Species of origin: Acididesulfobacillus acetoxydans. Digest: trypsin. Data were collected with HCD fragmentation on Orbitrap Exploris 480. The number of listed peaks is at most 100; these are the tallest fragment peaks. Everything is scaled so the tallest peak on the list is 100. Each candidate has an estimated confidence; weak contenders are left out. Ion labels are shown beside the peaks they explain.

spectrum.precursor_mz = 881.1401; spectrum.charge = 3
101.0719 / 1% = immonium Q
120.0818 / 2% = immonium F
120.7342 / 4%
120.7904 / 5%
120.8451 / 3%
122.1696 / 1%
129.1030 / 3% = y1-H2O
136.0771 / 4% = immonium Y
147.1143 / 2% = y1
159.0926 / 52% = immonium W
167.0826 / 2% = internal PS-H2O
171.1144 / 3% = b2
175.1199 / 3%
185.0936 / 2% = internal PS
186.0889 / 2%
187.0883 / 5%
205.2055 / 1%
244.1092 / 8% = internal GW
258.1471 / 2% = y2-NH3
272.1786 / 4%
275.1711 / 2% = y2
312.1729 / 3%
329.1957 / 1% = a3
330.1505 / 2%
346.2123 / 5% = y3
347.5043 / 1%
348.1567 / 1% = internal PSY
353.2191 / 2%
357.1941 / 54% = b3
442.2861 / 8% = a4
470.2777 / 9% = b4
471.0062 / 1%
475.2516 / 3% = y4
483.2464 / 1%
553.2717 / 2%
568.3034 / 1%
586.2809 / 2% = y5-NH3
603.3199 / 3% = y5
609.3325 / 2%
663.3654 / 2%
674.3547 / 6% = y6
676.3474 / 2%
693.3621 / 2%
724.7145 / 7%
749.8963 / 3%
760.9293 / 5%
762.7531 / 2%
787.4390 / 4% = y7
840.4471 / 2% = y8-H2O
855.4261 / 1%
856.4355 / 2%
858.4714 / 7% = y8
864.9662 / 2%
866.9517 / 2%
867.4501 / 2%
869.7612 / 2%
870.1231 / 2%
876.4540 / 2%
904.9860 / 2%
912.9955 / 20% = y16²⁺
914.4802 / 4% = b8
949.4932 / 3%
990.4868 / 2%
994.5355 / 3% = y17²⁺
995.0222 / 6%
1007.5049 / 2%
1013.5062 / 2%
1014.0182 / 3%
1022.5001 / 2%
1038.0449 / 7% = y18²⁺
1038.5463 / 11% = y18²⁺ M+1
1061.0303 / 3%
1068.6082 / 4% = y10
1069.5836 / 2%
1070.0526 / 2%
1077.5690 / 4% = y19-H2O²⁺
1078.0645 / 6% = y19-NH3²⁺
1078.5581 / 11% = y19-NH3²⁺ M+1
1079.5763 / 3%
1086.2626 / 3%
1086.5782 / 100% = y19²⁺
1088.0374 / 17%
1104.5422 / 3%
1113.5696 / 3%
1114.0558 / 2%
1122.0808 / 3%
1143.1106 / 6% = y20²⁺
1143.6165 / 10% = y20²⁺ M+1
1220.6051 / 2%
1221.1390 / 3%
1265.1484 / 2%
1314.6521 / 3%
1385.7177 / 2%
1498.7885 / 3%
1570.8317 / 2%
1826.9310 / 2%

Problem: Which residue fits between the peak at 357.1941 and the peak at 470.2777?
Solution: gap=113.0836; residue=leucine or isoleucine (L/I); residue mass=113.0841

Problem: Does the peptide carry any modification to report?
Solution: Modifications to report: none.

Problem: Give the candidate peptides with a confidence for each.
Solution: LGWLPSYPQFNRNPLALAQEAQK
Confidence: 99%

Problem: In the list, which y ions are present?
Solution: y1, y2, y3, y4, y5, y6, y7, y8, y10, y16, y17, y18, y19 and y20.

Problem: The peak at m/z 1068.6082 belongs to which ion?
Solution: m/z 1068.6082 is identified as y10, representing the last 10 residues (PLALAQEAQK), charge 1+.

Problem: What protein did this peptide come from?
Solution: nitrate reductase (quinone) (DEACI_1355, A0A8S0WF62), residues 641 to 663.